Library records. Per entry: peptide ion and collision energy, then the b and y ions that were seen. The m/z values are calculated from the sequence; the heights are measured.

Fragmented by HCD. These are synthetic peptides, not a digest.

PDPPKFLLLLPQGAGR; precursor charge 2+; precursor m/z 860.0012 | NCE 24
(1409.8627 9) "y13"
(1184.7150 21) "y11"
(1134.6921 24) "b10"
(1037.6466 19) "y10"
(1021.6081 14) "b9"
(924.5625 27) "y9"
(908.5240 13) "b8"
(811.4785 30) "y8"
(811.4749 30) "y15^2+"
(795.4399 13) "b7"
(753.9614 999) "y14^2+"
(705.4350 11) "y13^2+"
(698.3944 26) "y7"
(682.3559 7) "b6"
(585.3104 55) "y6"
(310.1397 5) "b3"
(303.1775 5) "y3"
(213.0870 8) "b2"
(175.1190 3) "y1"

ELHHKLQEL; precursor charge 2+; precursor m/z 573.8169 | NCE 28
(1015.5320 18) "b8"
(904.4999 140) "y7"
(886.4894 159) "b7"
(767.4410 588) "y6"
(758.4308 99) "b6"
(645.3467 109) "b5"
(630.3821 209) "y5"
(509.2956 153) "y8^2+"
(508.2696 521) "b8^2+"
(502.2871 30) "y4"
(452.7536 999) "y7^2+"
(443.7483 194) "b7^2+"
(389.2031 68) "y3"
(384.2242 38) "y6^2+"
(380.1928 361) "b3"
(379.7190 24) "b6^2+"
(261.1445 62) "y2"
(243.1339 382) "b2"
(132.1019 86) "y1"

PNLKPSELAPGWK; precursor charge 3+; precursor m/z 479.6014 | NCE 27
(984.5149 340) "y9"
(950.5306 165) "b9"
(766.4094 163) "b7"
(671.3875 273) "y6"
(670.3721 393) "y12^2+"
(613.3506 253) "y11^2+"
(558.3035 241) "y5"
(556.8086 171) "y10^2+"
(487.2664 999) "y4"
(475.7689 108) "b9^2+"
(440.2504 212) "b8^2+"
(325.1870 136) "b3"
(244.1368 269) "y4^2+"
(212.1030 206) "b2"
(147.1128 219) "y1"

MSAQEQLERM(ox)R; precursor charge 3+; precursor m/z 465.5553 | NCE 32
(632.3091 999) "y10^2+"
(588.7932 429) "y9^2+"
(553.2746 160) "y8^2+"
(489.2453 126) "y7^2+"
(478.2555 25) "y3"
(424.7240 67) "y6^2+"
(322.1544 8) "y2"
(239.6314 6) "y3^2+"
(219.0798 100) "b2"
(175.1190 57) "y1"

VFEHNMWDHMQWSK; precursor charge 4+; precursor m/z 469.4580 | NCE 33
(1362.5718 77) "y10"
(1248.5288 34) "y9"
(1117.4884 195) "y8"
(931.4091 254) "y7"
(816.3821 307) "y6"
(814.8403 78) "y12^2+"
(758.3290 88) "b6"
(750.3190 571) "y11^2+"
(681.7896 475) "y10^2+"
(679.3232 637) "y5"
(664.2710 42) "b10^2+"
(624.7681 294) "y9^2+"
(598.7507 43) "b9^2+"
(592.5854 656) "y13^3+"
(559.2478 271) "y8^2+"
(548.2827 372) "y4"
(543.5626 132) "y12^3+"
(500.5484 999) "y11^3+"
(466.2082 141) "y7^2+"
(420.2242 494) "y3"
(408.6947 482) "y6^2+"
(247.1441 128) "b2"
(234.1448 694) "y2"
(147.1128 719) "y1"

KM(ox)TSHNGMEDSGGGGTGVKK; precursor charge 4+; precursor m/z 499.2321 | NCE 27
(810.8225 157) "b17^2+"
(760.4312 361) "y9"
(731.7879 256) "b15^2+"
(703.4097 304) "y8"
(703.2772 214) "b14^2+"
(697.3224 340) "y15^2+"
(674.7665 257) "b13^2+"
(646.3882 392) "y7"
(646.2557 411) "b12^2+"
(640.3010 420) "y14^2+"
(622.6087 999) "y19^3+"
(617.7450 512) "b11^2+"
(616.6052 207) "b19^3+"
(611.7902 207) "y13^2+"
(601.2762 140) "b5"
(589.3668 407) "y6"
(574.2290 972) "b10^2+"
(546.2700 244) "y12^2+"
(532.3453 234) "y5"
(516.7155 440) "b9^2+"
(481.7487 248) "y11^2+"
(452.1942 195) "b8^2+"
(450.1801 122) "b13^3+"
(431.2976 568) "y4"
(424.2352 649) "y10^2+"
(412.1657 119) "b11^3+"
(386.6740 231) "b7^2+"
(380.7192 626) "y9^2+"
(358.1632 292) "b6^2+"
(352.2085 819) "y8^2+"
(323.6978 457) "y7^2+"
(301.1418 267) "b5^2+"
(295.1870 292) "y6^2+"
(275.2078 232) "y2"
(266.6763 252) "y5^2+"
(216.1525 120) "y4^2+"
(147.1128 169) "y1"

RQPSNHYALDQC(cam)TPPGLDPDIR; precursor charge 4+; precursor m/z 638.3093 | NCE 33
(1310.6237 12) "b11"
(1182.5651 60) "b10"
(1080.5684 16) "y10"
(1067.5381 49) "b9"
(979.5208 419) "y9"
(954.4540 63) "b8"
(882.4680 470) "y8"
(785.4152 131) "y7"
(735.8307 98) "b12^2+"
(728.3937 25) "y6"
(720.3536 155) "b6"
(655.8154 406) "b11^2+"
(615.3097 61) "y5"
(591.7861 859) "b10^2+"
(583.2947 152) "b5"
(534.2727 340) "b9^2+"
(500.2827 684) "y4"
(490.8896 35) "b12^3+"
(490.2640 814) "y9^2+"
(477.7307 674) "b8^2+"
(442.2121 242) "b7^2+"
(441.7376 207) "y8^2+"
(437.5461 15) "b11^3+"
(403.2299 16) "y3"
(360.6805 254) "b6^2+"
(288.2030 999) "y2"
(285.1670 69) "b2"
(250.6450 32) "y4^2+"
(175.1190 90) "y1"

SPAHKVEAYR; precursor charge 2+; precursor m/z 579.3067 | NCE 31
(983.4945 50) "b9"
(973.5214 297) "y8"
(902.4843 344) "y7"
(820.4312 41) "b8"
(765.4254 673) "y6"
(749.3940 62) "b7"
(637.3304 454) "y5"
(620.3515 53) "b6"
(538.2620 123) "y4"
(535.7907 379) "y9^2+"
(521.2831 121) "b5"
(487.2643 409) "y8^2+"
(451.7458 999) "y7^2+"
(409.2194 156) "y3"
(393.1881 220) "b4"
(256.1292 68) "b3"
(185.0921 118) "b2"
(175.1190 90) "y1"

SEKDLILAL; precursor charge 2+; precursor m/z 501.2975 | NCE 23
(870.4931 584) "b8"
(799.4560 999) "b7"
(785.5131 82) "y7"
(686.3719 672) "b6"
(573.2878 114) "b5"
(460.2038 31) "b4"
(435.7502 236) "b8^2+"
(429.3072 13) "y4"
(400.2316 244) "b7^2+"
(345.1768 14) "b3"
(343.6896 37) "b6^2+"
(316.2231 131) "y3"
(217.0819 54) "b2"
(203.1390 804) "y2"
(132.1019 451) "y1"

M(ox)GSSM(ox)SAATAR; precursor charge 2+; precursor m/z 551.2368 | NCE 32
(954.4309 257) "y10"
(897.4095 316) "y9"
(810.3774 665) "y8"
(723.3454 325) "y7"
(613.1956 74) "b6"
(576.3100 999) "y6"
(489.2780 300) "y5"
(477.7191 87) "y10^2+"
(418.2408 529) "y4"
(362.1763 92) "y7^2+"
(347.2037 340) "y3"
(292.0962 309) "b3"
(246.1561 210) "y2"
(205.0641 987) "b2"
(175.1190 385) "y1"

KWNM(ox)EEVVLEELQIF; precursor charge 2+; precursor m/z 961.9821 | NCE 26
(1516.7352 50) "b12"
(1403.6511 116) "b11"
(1274.6085 145) "b10"
(1145.5659 297) "b9"
(1032.4819 440) "b8"
(933.4135 191) "b7"
(891.4822 41) "y7"
(879.4426 494) "b14^2+"
(834.3451 55) "b6"
(822.9005 370) "b13^2+"
(778.3981 57) "y6"
(758.8712 461) "b12^2+"
(702.3292 999) "b11^2+"
(637.8079 411) "b10^2+"
(573.2866 158) "b9^2+"
(520.3130 28) "y4"
(516.7446 49) "b8^2+"
(407.2289 125) "y3"
(279.1703 167) "y2"
(166.0863 65) "y1"

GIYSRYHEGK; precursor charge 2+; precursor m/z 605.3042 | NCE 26
(1063.4956 150) "b9"
(1039.4956 443) "y8"
(1006.4741 999) "b8"
(877.4315 869) "b7"
(876.4323 218) "y7"
(740.3726 188) "b6"
(633.2991 51) "y5"
(577.3093 156) "b5"
(576.7935 52) "y9^2+"
(532.2514 533) "b9^2+"
(520.2514 620) "y8^2+"
(503.7407 579) "b8^2+"
(470.2358 66) "y4"
(439.2194 139) "b7^2+"
(438.7198 66) "y7^2+"
(333.1768 481) "y3"
(204.1343 813) "y2"
(171.1128 78) "b2"
(147.1128 185) "y1"

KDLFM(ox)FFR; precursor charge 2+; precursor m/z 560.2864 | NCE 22
(991.4706 999) "y7"
(945.4539 40) "b7"
(876.4437 411) "y6"
(763.3596 230) "y5"
(616.2912 166) "y4"
(469.2558 47) "y3"
(438.7255 29) "y6^2+"
(357.2133 136) "b3"
(244.1292 123) "b2"
(175.1190 95) "y1"

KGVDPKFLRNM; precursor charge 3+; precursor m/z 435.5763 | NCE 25
(808.4498 54) "y6"
(680.3549 296) "y5"
(625.3668 12) "b6"
(588.8134 55) "y10^2+"
(560.3026 10) "y9^2+"
(533.2864 58) "y4"
(453.2549 999) "y7^2+"
(420.2024 16) "y3"
(404.7285 52) "y6^2+"
(400.2191 560) "b4"
(313.1870 7) "b6^2+"
(285.1921 12) "b3"
(150.0583 8) "y1"